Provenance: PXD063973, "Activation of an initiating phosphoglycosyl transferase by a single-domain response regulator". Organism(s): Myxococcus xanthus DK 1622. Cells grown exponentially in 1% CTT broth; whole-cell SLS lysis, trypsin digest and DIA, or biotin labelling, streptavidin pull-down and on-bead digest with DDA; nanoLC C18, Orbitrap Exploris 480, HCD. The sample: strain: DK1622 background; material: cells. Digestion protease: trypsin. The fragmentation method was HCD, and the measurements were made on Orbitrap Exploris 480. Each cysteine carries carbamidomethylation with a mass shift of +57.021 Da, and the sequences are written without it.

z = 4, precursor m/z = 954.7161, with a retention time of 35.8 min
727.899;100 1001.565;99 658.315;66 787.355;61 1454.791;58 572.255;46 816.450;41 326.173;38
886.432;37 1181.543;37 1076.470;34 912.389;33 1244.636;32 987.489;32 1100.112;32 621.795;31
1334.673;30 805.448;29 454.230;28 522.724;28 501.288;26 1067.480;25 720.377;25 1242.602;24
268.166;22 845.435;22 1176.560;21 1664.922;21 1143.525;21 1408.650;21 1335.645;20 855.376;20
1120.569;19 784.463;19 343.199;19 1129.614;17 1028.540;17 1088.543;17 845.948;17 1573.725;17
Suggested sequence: KTDHTCATEVVMDGYDINTPLPLDQPVEIAFTPK
Confidence: highly likely
Competing matches: n/a
Mods: only the fixed ones | Monoisotopic mass: 3814.8434 Da | Precursor error: -2.1 ppm | Cleavages seen: 10 of 33 | Protein's organism: Myxococcus xanthus
Peak annotations: 727.90 [y13^2], 1001.57 [y9], 1454.79 [y13], 572.26 [b10^2], 326.17 [int. PLD], 1181.54 [b21^2], 1076.47 [b19^2], 912.39 [b16^2], 1244.64 [y11], 621.80 [b11^2], 805.45 [y7], 454.23 [int. PLDQ], 522.72 [b9^2], 501.29 [y9^2], 1067.48 [b19-18^2], 1242.60 [b11], 1664.92 [y15], 1143.53 [b10], 1129.61 [y10]